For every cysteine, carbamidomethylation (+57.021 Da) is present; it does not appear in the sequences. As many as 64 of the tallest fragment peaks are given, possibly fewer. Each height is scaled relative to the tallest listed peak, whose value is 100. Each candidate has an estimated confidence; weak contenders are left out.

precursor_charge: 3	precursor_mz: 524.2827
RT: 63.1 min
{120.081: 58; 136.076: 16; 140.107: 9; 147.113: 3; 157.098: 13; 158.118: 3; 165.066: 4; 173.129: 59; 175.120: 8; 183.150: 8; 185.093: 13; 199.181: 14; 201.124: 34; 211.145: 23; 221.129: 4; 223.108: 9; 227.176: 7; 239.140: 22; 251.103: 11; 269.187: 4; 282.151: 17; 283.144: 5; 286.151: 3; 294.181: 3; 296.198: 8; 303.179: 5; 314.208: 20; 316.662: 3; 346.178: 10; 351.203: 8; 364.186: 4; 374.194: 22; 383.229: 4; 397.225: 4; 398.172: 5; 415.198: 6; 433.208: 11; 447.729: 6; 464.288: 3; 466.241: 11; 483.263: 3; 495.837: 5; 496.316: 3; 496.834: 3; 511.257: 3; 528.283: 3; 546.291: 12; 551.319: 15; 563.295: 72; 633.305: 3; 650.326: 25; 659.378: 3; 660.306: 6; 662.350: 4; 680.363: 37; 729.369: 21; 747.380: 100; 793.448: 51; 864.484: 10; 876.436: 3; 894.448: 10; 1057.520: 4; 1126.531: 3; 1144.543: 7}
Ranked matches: {"SLLLSYFPSPYQR": "firm, 99%"}
Modified residues: none | Chemical formula: C75H111N17O20 | Theoretical neutral mass: 1569.8191 Da | Cleavages seen: 11 of 12 | Protein match: S-adenosylmethionine sensor upstream of mTORC1 (SAMTOR, Q1RMZ1) | Protein positions: 244-256
Annotation: 120.081 imm. F; 136.076 imm. Y; 157.098 internal PS-CO; 173.129 a2; 175.120 y1; 185.093 internal PS; 199.181 internal LL-CO; 201.124 b2; 223.108 internal SY-CO; 227.176 internal LL; 251.103 internal SY; 282.151 y4++; 286.151 y2-NH3; 296.198 b3-H2O; 303.179 y2; 314.208 b3; 316.662 y5-H2O++; 346.178 internal LSY-H2O; 364.186 internal LSY; 374.194 y6++; 398.172 internal SYF; 447.729 y7++; 466.241 y3; 496.316 b5-H2O; 511.257 internal LSYF; 563.295 y4; 633.305 y5-NH3; 650.326 y5; 659.378 b6-H2O; 729.369 y6-H2O; 747.380 y6; 876.436 y7-H2O; 894.448 y7; 1057.520 y8; 1126.531 y9-H2O; 1144.543 y9

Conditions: The sample was sourced from Homo sapiens. MS/MS fragmentation: HCD.